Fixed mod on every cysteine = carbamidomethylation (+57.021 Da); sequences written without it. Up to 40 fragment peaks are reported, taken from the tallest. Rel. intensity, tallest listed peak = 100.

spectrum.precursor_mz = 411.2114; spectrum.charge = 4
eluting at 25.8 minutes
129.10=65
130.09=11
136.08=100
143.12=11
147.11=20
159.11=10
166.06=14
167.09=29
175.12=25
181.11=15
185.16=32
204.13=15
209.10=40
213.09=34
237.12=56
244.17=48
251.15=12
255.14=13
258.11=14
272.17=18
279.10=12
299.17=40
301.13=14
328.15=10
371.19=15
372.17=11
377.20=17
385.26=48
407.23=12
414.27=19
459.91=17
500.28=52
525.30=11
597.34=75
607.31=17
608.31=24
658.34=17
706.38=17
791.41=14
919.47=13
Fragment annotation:
136.08	imm Y
175.12	y1+
181.11	int(HA-CO)
209.10	int(HA)
213.09	int(PD)
237.12	a2+
251.15	int(HL)
255.14	y2-NH3+
272.17	y2+
299.17	y5++
301.13	int(YH)
372.17	int(YHA)
385.26	y3+
459.91	y12+++
500.28	y4+
597.34	y5+
791.41	y7+
919.47	y8+
Peptide: TYHAHLQGHPDLPR
Certainty: 0.99
Modified residues: none
Elemental formula: C73H108N24O20
Calculated monoisotopic mass: 1640.8172 Da
Precursor error: -0.4 ppm
Explained intensity: 58%
Cleavages seen: 8 of 13
Protein: Alpha-sarcoglycan (SGCA, Q16586)
Location: 61-74
Organism: Homo sapiens
Neutral mass: 1640.816 Da
Order taken from the database: T1-Y2, H3-L6, G8-H9

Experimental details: Biological source: Homo sapiens. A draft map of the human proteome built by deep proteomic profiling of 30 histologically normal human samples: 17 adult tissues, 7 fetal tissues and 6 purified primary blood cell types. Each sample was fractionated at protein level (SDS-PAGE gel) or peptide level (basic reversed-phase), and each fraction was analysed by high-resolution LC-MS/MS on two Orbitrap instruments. Experimental condition: clinical group: histologically normal; time: adult; material: heart; extract: basic reversed-phase peptide fractionation; method: basic reversed-phase fractionation, LTQ Orbitrap Elite; fraction: 01. For these spectra the fragmentation method was HCD.